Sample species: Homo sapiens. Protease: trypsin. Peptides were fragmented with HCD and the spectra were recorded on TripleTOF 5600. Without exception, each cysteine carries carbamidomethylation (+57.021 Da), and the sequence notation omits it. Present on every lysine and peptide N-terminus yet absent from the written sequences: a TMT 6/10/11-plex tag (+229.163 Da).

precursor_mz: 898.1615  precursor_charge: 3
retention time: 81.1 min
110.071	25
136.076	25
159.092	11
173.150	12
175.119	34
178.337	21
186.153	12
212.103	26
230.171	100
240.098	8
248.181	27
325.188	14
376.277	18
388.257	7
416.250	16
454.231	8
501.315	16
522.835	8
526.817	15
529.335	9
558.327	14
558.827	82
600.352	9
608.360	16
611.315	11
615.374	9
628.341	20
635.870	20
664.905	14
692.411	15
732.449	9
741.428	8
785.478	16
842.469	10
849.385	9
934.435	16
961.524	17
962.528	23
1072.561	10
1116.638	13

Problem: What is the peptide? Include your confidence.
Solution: WLKDDVLYETETLPNLER, very high, 99%

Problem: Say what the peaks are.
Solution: 136.076 is immonium Y, 159.092 is immonium W, 175.119 is y1, 212.103 is PN internal, 230.171 is tag ion, 325.188 is LPN internal, 388.257 is a1, 416.250 is b1, 454.231 is PNLE internal, 501.315 is b4^2, 529.335 is b2, 558.827 is b5^2, 608.360 is b6^2, 611.315 is y5-NH3, 628.341 is y5, 664.905 is b7^2, 741.428 is y6, 842.469 is y7, 1072.561 is y9, 1116.638 is b5

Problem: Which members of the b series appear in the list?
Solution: b1, b2, b4, b5, b6 and b7.

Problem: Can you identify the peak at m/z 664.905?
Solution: The signal at m/z 664.905 is annotated b7^2: the first 7 residues (WLKDDVL), charge 2+.

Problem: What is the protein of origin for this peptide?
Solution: Myomesin-2 (MYOM2, P54296), residues 1163 to 1180.